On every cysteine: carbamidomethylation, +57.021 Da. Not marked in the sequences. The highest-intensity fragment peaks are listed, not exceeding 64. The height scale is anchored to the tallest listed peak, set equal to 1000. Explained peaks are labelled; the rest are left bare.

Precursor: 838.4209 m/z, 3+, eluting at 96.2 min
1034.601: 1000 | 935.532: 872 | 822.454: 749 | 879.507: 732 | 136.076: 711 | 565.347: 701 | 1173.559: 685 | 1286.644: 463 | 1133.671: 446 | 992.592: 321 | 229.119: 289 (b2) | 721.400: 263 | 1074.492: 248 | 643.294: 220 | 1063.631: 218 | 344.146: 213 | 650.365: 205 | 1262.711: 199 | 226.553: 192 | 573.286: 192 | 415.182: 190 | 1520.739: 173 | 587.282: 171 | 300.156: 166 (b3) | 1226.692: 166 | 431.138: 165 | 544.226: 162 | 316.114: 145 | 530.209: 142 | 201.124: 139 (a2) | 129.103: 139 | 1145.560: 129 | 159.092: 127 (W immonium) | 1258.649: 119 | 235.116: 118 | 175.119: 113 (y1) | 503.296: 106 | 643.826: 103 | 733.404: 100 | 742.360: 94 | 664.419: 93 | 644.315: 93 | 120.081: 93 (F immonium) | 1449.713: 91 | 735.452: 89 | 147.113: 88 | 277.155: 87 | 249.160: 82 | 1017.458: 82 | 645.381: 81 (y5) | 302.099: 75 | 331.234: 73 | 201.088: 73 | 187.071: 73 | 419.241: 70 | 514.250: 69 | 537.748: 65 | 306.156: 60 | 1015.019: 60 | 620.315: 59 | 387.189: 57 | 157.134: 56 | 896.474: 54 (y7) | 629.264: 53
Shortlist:
- VEAWGEGVETLAFLDNHPIM(+15.99)LR, probability 60%
Likely interfering peptide: MDILRDGTDGVIYAIGSAVPHALK [z=3] - 147.113 (y1); 331.234 (y3); 565.347 (y5); 664.419 (y6); 735.452 (y7); 879.507 (y9); 992.592 (y10); 1063.631 (y11); 1074.492 (b10); 1173.559 (b11); 1226.692 (y12); 1286.644 (b12); 1449.713 (b13); 1520.739 (b14)

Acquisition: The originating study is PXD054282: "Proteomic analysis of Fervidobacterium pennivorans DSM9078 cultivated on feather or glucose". Sample: Fervidobacterium pennivorans DSM 9078. Sample details: strain: DSM 9078; genome: CP003260. The proteins were cleaved with trypsin. The spectra were recorded on Orbitrap Exploris 480.